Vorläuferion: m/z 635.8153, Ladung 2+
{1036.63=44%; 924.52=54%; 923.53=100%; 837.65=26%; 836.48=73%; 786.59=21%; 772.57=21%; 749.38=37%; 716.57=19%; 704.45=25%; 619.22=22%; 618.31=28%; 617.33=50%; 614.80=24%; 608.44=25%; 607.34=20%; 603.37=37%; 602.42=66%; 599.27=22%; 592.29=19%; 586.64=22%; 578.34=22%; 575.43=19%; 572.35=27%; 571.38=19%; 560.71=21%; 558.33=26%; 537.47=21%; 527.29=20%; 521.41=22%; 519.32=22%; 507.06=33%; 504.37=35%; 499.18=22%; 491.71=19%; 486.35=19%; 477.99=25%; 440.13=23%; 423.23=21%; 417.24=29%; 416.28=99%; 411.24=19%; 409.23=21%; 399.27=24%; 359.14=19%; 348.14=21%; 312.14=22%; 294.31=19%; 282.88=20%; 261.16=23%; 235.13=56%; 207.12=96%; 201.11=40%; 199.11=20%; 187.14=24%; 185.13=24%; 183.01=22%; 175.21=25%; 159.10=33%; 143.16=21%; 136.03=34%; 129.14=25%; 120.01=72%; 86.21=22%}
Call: SFLSSFWPSGR (almost certain)
Modifications: none
Formula: C60H83N15O16
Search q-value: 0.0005
Taxon: Toxoplasma gondii
Neutral mass: 1269.616 Da
Order not shown by the fragments: S1-F2, P8-G10
Assignments: L/I immonium = 86.21, F immonium = 120.01, W immonium = 159.10, y1 = 175.21, a2 = 207.12, b2 = 235.13, b3 = 348.14, y4-NH3 = 399.27, y4 = 416.28, y5 = 602.42, y6 = 749.38, y7 = 836.48, y7 13C = 837.65, y8 = 923.53, y8 13C = 924.52, y9 = 1036.63

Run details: Species: Toxoplasma gondii. Enzymatic digestion was performed using trypsin. Acquisition was done on Orbitrap Eclipse. Fragment m/z values are accurate only to about 0.5.